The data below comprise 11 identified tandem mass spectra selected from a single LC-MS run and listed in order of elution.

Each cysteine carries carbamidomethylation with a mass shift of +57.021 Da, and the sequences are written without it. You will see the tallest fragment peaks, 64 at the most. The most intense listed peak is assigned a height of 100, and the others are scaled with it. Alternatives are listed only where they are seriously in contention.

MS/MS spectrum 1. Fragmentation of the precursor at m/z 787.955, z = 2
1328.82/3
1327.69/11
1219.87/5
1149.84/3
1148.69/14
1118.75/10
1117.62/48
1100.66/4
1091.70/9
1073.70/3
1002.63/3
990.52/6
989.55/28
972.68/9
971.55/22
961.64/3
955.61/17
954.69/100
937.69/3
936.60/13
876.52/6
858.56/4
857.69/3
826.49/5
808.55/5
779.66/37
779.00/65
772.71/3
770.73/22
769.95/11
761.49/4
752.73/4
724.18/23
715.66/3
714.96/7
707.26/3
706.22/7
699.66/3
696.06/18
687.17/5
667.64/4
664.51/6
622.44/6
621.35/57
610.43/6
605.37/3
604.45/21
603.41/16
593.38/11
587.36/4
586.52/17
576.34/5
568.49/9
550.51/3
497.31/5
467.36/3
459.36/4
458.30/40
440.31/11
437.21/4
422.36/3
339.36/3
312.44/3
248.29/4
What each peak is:
- 248.29: y_2+
- 440.31: y_4-H2O+
- 458.30: y_4+
- 459.36: y_4+ isotope
- 467.36: b_6-NH3+
- 568.49: y_5-H2O+
- 586.52: y_5+
- 587.36: y_5+ isotope
- 593.38: a_7+
- 603.41: b_7-H2O+
- 604.45: b_7-NH3+
- 605.37: b_7-NH3+ isotope
- 610.43: y_12++
- 621.35: b_7+
- 622.44: b_7+ isotope
- 696.06: y_14++
- 761.49: a_9+
- 779.00: prec-H2O++
- 857.69: y_8+
- 858.56: b_10-H2O+
- 876.52: b_10+
- 936.60: y_9-H2O+
- 954.69: y_9+
- 955.61: y_9+ isotope
- 961.64: a_11+
- 971.55: b_11-H2O+
- 972.68: b_11-H2O+ isotope
- 989.55: b_11+
- 990.52: b_11+ isotope
- 1073.70: y_10-H2O+
- 1091.70: y_10+
- 1100.66: b_12-NH3+
- 1117.62: b_12+
- 1118.75: b_12+ isotope
- 1148.69: y_11+
- 1149.84: y_11+ isotope
- 1219.87: y_12+
- 1327.69: b_14+
- 1328.82: b_14+ isotope
First choice: ALGNAGHPASIKPITK (confidence 0.99)
Chemical formula: C70H119N21O20

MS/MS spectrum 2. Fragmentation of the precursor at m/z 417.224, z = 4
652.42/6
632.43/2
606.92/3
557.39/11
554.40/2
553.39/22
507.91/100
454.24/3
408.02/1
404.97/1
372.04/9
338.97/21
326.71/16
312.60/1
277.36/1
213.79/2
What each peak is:
- 326.71: b_6++
- 338.97: y_8+++
- 372.04: y_9+++
- 454.24: b_4+
- 507.91: y_8++
- 553.39: b_5+
- 554.40: b_5+ isotope
- 557.39: y_9++ or y_4-NH3+
- 606.92: y_10++
- 652.42: b_6+
First choice: KDPIVVPDNNYVHR (confidence 0.90)
Chemical formula: C74H116N22O22

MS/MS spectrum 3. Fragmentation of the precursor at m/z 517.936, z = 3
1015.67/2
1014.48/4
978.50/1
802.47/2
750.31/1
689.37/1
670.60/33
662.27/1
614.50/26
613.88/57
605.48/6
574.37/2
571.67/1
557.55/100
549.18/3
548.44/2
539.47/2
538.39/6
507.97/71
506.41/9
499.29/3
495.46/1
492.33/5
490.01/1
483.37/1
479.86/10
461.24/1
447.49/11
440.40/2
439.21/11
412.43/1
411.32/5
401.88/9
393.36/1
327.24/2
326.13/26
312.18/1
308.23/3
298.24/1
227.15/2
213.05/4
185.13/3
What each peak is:
- 185.13: a_2+
- 213.05: b_2+
- 308.23: b_3-H2O+
- 326.13: b_3+
- 401.88: y_6++
- 411.32: y_3+
- 412.43: y_3+ isotope
- 439.21: b_4+
- 440.40: b_4+ isotope
- 447.49: y_11+++
- 479.86: y_12+++
- 507.97: y_8++
- 538.39: b_5+
- 539.47: b_5+ isotope
- 557.55: y_9++
- 613.88: y_10++
- 670.60: y_11++
- 978.50: b_9+
- 1014.48: y_8+
- 1015.67: y_8+ isotope
First choice: DPIIVPDNNYVHR (confidence 0.99)
Chemical formula: C69H106N20O21

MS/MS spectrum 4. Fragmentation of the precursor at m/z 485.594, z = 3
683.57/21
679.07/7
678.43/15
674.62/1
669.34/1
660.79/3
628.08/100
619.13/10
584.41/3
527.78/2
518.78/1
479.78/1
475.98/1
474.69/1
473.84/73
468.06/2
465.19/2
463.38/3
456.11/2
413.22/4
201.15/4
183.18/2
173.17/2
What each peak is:
- 173.17: a_2+
- 201.15: b_2+
- 463.38: y_7++
- 584.41: y_9++
- 619.13: y_10-H2O++ or y_10-NH3++
- 628.08: y_10++
- 678.43: y_11++
First choice: VTSLENHEVLWK (confidence 0.99)
Chemical formula: C66H103N17O20

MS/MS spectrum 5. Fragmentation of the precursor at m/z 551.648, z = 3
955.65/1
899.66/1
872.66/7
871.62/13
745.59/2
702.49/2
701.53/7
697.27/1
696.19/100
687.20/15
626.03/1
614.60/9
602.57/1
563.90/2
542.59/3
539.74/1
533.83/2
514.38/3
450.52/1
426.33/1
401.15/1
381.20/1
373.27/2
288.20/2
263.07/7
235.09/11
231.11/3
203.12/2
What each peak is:
- 235.09: a_2+
- 263.07: b_2+
- 373.27: y_3+
- 514.38: y_10++
- 614.60: y_12++
- 687.20: y_13-H2O++
- 696.19: y_13++
- 701.53: y_7+
- 702.49: y_7+ isotope
- 899.66: y_9+
First choice: YVYTVKPTVDGGLIK (confidence 0.99)
Chemical formula: C78H125N17O22

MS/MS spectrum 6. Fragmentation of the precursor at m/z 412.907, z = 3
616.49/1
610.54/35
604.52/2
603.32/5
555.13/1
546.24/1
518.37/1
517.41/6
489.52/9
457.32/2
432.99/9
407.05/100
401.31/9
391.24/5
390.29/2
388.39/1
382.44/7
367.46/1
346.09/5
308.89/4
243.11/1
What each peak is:
- 308.89: y_5++
- 382.44: y_6++
- 407.05: prec-H2O+++
- 432.99: y_7++
- 457.32: b_4-NH3+
- 489.52: y_8++
- 517.41: y_4+
- 518.37: y_4+ isotope
- 603.32: b_5-H2O+
- 604.52: b_5-H2O+ isotope
- 616.49: y_5+
First choice: QMLTFVEIKK (confidence 0.99)
Chemical formula: C57H97N13O15S

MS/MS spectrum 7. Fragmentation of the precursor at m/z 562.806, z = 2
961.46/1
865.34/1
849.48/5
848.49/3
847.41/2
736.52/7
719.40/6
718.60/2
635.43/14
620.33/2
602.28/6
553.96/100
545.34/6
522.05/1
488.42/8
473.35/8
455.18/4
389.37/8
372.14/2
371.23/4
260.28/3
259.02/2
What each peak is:
- 259.02: b_2-NH3+
- 260.28: y_2+
- 371.23: b_3-H2O+
- 389.37: y_3+ or b_3+
- 473.35: b_4-NH3+
- 488.42: y_4+
- 553.96: prec-H2O++
- 620.33: b_5-NH3+
- 635.43: y_5+
- 847.41: b_7-H2O+
- 848.49: b_7-NH3+
- 849.48: y_7+
- 961.46: b_8-NH3+
First choice: QM[+15.9949]LTFVEIK (confidence 0.99)
Chemical formula: C51H85N11O15S

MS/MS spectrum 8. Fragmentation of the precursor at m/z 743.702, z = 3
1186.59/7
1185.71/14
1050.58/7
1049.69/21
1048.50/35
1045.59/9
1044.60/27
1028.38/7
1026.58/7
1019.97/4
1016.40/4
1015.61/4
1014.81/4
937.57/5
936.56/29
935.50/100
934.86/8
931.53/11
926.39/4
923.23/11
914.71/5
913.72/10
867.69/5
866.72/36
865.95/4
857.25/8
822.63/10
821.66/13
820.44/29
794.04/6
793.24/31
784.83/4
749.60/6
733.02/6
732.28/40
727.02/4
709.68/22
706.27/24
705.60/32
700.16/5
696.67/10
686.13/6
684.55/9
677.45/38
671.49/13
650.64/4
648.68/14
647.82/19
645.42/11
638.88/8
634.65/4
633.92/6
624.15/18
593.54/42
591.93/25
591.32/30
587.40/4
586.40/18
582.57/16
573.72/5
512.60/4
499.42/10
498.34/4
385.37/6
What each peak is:
- 385.37: y_3+
- 498.34: b_4+
- 499.42: y_4+
- 582.57: b_10-H2O++
- 586.40: y_5+
- 587.40: y_5+ isotope
- 591.32: b_10++
- 593.54: y_10++
- 638.88: b_11-H2O++
- 645.42: b_5+
- 647.82: b_11++
- 677.45: y_17+++
- 696.67: b_12-H2O++
- 705.60: b_12++
- 706.27: y_18+++
- 732.28: b_6+
- 793.24: y_14++
- 820.44: y_7+
- 865.95: b_15++
- 866.72: y_15++
- 923.23: b_16++
- 931.53: b_8+
- 934.86: y_16++
- 935.50: y_8+
- 936.56: y_8+ isotope
- 1026.58: b_9-H2O+
- 1044.60: b_9+
- 1045.59: b_9+ isotope
- 1048.50: y_9+
- 1049.69: y_9+ isotope
- 1185.71: y_10+
- 1186.59: y_10+ isotope
First choice: LSCHFSQAIHLDAYSNPLR (confidence 0.99)
Chemical formula: C98H149N29O29S

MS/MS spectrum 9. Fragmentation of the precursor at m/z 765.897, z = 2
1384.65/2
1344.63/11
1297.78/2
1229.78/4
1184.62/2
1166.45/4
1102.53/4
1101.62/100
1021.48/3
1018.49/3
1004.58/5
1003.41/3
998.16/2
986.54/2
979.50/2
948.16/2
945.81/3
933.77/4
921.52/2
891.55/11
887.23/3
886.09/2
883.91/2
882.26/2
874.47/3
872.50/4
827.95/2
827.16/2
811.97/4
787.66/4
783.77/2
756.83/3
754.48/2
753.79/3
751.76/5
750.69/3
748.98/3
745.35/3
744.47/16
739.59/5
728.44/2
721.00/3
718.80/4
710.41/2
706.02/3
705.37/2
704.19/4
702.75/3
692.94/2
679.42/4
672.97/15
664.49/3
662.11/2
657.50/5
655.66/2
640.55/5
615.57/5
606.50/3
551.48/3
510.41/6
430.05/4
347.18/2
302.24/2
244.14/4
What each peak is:
- 302.24: b_3+
- 347.18: y_3+
- 551.48: y_9++
- 615.57: y_10++
- 657.50: y_5+
- 672.97: y_11++
- 744.47: y_6+
- 745.35: y_6+ isotope
- 787.66: b_7+
- 891.55: y_7+
- 986.54: y_8-H2O+
- 1021.48: b_9+
- 1101.62: y_9+
- 1102.53: y_9+ isotope
- 1184.62: b_10+
- 1229.78: y_10+
- 1297.78: b_11+
- 1344.63: y_11+
- 1384.65: b_12+
First choice: SVDQPIFSFYLSK (confidence 0.99)
Chemical formula: C73H107N15O21

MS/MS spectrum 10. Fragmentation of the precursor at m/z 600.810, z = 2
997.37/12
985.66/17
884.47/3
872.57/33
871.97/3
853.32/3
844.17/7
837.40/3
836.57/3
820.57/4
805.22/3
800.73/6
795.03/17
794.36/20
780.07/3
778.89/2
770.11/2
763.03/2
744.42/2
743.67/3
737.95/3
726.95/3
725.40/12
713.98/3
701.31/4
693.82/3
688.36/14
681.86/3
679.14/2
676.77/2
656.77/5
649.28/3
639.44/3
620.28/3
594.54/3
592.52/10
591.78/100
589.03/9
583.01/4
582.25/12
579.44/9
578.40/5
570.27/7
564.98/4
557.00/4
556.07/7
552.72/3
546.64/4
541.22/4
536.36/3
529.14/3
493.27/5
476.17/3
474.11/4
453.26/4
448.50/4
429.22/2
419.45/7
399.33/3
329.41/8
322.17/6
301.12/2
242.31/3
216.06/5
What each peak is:
- 216.06: b_2+
- 591.78: prec-H2O++
- 639.44: b_5+
- 725.40: y_6+
- 872.57: y_7+
- 884.47: b_7+
- 985.66: y_8+
- 997.37: b_8+
First choice: NTLFYNMIGK (confidence 0.98)
Chemical formula: C55H85N13O15S

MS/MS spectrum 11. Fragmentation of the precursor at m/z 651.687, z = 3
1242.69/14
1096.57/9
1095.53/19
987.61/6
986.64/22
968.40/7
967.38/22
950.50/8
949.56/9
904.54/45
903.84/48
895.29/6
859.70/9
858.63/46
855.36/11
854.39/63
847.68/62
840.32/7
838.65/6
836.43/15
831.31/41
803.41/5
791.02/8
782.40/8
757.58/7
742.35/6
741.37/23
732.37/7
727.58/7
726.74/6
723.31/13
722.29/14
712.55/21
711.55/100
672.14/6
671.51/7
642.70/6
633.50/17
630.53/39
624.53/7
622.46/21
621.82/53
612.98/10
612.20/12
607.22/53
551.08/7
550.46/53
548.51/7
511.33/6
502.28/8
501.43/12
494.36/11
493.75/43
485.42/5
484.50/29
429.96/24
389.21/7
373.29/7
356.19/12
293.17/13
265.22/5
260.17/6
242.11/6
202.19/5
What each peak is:
- 260.17: y_2+
- 265.22: a_2+
- 293.17: b_2+
- 356.19: y_3-NH3+ or y_6++
- 373.29: y_3+
- 429.96: y_7++
- 484.50: b_8++
- 493.75: y_8++
- 501.43: y_4+
- 511.33: b_4+
- 548.51: b_9++
- 550.46: y_9++
- 607.22: y_10++
- 612.20: b_5+
- 621.82: b_10++
- 671.51: y_11++
- 711.55: y_6+
- 712.55: y_6+ isotope
- 722.29: y_12++
- 741.37: b_6+
- 742.35: b_6+ isotope
- 757.58: y_13++
- 791.02: b_13++
- 831.31: y_14++
- 836.43: b_7-H2O+
- 838.65: b_14-H2O++
- 847.68: b_14++
- 854.39: b_7+
- 855.36: b_7+ isotope
- 858.63: y_7+
- 859.70: y_7+ isotope
- 903.84: b_15++
- 949.56: b_8-H2O+
- 967.38: b_8+
- 968.40: b_8+ isotope
- 986.64: y_8+
- 987.61: y_8+ isotope
- 1095.53: b_9+
- 1096.57: b_9+ isotope
- 1242.69: b_10+
First choice: YEFATEILQM[+15.9949]PIQLLK (confidence 0.99)
Chemical formula: C91H145N19O26S

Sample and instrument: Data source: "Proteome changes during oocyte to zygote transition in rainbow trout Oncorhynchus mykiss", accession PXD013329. Sample origin: Oncorhynchus mykiss. The study measures proteome changes in rainbow trout eggs across the oocyte-to-zygote transition using label-free quantification. Eggs from six females were sampled unfertilized and at 50 min, 200 min and 15 h after fertilization. Sample details: material: egg; extract: 1% SDS lysate, in-gel trypsin digest. Protease used: trypsin. The instrument was LTQ Orbitrap Elite, and the fragmentation method was CID. Expect fragment mass errors of up to 0.5 m/z.